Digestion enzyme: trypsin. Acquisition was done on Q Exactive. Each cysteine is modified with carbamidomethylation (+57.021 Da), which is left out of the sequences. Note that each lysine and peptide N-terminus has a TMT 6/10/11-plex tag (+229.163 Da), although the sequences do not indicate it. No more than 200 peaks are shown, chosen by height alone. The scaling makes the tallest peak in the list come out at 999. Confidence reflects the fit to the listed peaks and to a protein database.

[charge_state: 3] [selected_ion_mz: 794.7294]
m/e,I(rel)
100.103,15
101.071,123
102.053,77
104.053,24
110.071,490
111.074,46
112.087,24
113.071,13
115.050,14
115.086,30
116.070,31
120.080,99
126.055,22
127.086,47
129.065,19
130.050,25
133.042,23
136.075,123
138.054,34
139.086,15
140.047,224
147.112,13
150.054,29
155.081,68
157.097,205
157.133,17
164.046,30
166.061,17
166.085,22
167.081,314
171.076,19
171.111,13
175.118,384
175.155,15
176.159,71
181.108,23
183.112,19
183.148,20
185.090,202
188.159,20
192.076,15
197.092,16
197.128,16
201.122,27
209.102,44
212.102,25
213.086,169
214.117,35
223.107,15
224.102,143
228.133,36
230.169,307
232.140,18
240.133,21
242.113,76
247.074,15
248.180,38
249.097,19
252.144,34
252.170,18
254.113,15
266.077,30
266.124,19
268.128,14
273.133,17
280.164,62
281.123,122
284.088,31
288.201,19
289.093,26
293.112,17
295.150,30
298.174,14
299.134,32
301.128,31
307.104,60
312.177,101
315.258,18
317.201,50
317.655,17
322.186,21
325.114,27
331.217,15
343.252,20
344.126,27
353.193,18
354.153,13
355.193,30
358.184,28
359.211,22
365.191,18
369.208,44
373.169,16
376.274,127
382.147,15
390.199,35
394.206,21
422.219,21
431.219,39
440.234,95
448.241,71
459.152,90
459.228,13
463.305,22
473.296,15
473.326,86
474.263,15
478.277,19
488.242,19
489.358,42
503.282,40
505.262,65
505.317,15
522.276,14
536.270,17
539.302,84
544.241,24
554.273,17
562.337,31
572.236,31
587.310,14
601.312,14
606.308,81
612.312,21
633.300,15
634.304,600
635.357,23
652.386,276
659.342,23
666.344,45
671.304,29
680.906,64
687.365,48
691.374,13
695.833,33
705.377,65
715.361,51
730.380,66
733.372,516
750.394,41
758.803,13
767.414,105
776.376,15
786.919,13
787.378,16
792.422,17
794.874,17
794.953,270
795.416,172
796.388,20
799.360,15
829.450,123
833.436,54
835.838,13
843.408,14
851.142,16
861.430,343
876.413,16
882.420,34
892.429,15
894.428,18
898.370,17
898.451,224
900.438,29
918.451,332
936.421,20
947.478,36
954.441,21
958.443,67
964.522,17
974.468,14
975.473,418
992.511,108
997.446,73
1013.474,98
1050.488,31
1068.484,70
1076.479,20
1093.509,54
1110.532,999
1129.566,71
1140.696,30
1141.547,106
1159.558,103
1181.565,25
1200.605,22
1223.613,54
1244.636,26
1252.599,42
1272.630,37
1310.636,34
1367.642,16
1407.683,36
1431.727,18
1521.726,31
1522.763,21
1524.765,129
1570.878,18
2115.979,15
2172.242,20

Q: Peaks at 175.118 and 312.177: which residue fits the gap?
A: Spacing 137.059 -> histidine (H), residue mass 137.059.

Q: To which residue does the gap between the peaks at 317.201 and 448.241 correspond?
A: A residue mass of 131.040, that of methionine (M), matches the observed gap of 131.040.

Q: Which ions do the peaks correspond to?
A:
175.118 → y1 +R
312.177 → y2 +H
440.234 → y3 +Q
539.302 → y4 +V
652.386 → y5 +L
767.414 → y6 +D
898.451 → y7 +M
1013.474 → y8 +D
1110.532 → y9 +P
1223.613 → y10 +L
612.312 → y10^2
1310.636 → y11 +S
317.201 → b1 +S
448.241 → b2 +M
505.262 → b3 +G
634.304 → b4 +E
733.372 → b5 +V
861.430 → b6 +Q
918.451 → b7 +G
975.473 → b8 +G
1159.558 → b10 +PS
1272.630 → b11 +L
295.150 → y2-NH3
522.276 → y4-NH3
635.357 → y5-NH3
1093.509 → y9-NH3
695.833 → y12-NH3^2
715.361 → b5-H2O
900.438 → b7-H2O
958.443 → b8-NH3
1141.547 → b10-H2O
606.308 → a4
705.377 → a5
833.436 → a6
947.478 → a8
115.050 → internal-GG
127.086 → internal-GP-CO
155.081 → internal-GP
157.097 → internal-PS-CO
167.081 → internal-PS-H2O
183.112 → internal-SL-H2O
185.090 → internal-PS
201.122 → internal-SL
212.102 → internal-GGP
213.086 → internal-PD
224.102 → internal-GPS-H2O
228.133 → internal-VQ
242.113 → internal-GPS
247.074 → internal-DM
266.124 → internal-QH
280.164 → internal-PSL-H2O
298.174 → internal-PSL
299.134 → internal-GGPS
344.126 → internal-PDM
365.191 → internal-VQH
459.152 → internal-PDMD
459.228 → internal-MDLV
478.277 → internal-LVQH
572.236 → internal-PDMDL
671.304 → internal-PDMDLV
101.071 → imm. Q
102.053 → imm. E
104.053 → imm. M
110.071 → imm. H
112.087 → imm. R-NH3
230.169 → cleaved tag
111.074 → imm. H 13C

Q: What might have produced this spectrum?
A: SMGEVQGGPSLPDMDLVQHR (prob. 99%)

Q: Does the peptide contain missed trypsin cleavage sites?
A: None.

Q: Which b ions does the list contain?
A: b1, b2, b3, b4, b5, b6, b7, b8, b10 and b11.

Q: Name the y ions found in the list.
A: y1, y2, y3, y4, y5, y6, y7, y8, y9, y10 and y11.

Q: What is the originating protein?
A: non-specific serine/threonine protein kinase (NEMVEDRAFT_v1g208907, A7S9N0), residues 235 to 254; it is shared, with other genes numbering 1.